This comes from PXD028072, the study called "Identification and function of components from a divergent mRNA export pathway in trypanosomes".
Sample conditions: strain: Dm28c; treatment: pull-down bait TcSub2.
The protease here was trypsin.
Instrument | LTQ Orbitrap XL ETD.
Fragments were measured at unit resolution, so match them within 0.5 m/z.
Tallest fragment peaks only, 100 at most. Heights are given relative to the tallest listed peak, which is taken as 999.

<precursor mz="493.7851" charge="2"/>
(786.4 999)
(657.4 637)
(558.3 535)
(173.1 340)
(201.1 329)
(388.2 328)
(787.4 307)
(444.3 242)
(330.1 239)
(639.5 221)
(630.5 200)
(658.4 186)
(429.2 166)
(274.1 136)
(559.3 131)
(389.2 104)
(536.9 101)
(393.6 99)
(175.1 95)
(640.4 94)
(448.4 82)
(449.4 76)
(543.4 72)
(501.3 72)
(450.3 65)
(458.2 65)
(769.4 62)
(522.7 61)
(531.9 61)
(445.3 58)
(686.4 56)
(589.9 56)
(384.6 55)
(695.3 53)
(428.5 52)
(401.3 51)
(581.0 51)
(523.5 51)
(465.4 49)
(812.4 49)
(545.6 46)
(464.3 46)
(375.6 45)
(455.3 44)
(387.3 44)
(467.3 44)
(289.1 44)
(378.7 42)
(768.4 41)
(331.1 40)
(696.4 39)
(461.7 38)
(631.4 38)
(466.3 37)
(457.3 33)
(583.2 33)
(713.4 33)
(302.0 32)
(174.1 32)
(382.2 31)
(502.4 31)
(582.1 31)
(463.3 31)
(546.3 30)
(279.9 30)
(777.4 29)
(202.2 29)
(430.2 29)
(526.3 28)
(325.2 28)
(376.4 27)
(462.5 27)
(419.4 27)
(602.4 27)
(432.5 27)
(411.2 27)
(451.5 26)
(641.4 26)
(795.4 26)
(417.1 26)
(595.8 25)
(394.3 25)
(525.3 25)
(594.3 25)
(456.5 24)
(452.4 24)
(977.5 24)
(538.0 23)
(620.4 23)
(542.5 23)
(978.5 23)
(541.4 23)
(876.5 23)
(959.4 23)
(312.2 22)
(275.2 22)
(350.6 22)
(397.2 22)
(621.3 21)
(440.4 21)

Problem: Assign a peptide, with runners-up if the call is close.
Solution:
  SLEVNGLVR, 99%

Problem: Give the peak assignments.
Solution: a2+ at 173.1, y1+ at 175.1, b2+ at 201.1, y2+ at 274.1, b3-H2O+ at 312.2, b3+ at 330.1, y3+ at 387.3, y7++ at 393.6, b4-H2O+ at 411.2, b4+ at 429.2, b4+ M+1 at 430.2, y4+ at 444.3, y4+ M+1 at 445.3, b5-H2O+ at 525.3, b5-NH3+ at 526.3, b5+ at 543.4, y5+ at 558.3, y5+ M+1 at 559.3, b6-NH3+ at 583.2, y6+ at 657.4, y6+ M+1 at 658.4, b7+ at 713.4, y7-H2O+ at 768.4, y7-NH3+ at 769.4, y7+ at 786.4, y7+ M+1 at 787.4, b8-NH3+ at 795.4, b8+ at 812.4

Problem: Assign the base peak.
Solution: m/z 786.4 is assigned as y7+, that is, the last 7 residues (EVNGLVR), charge 1+.

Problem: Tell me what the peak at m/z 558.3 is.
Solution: m/z 558.3, ion y5+, the last 5 residues (NGLVR), charge 1+.

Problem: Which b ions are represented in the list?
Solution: b2, b3, b4, b5, b7 and b8.

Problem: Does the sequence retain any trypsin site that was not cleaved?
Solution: None were missed.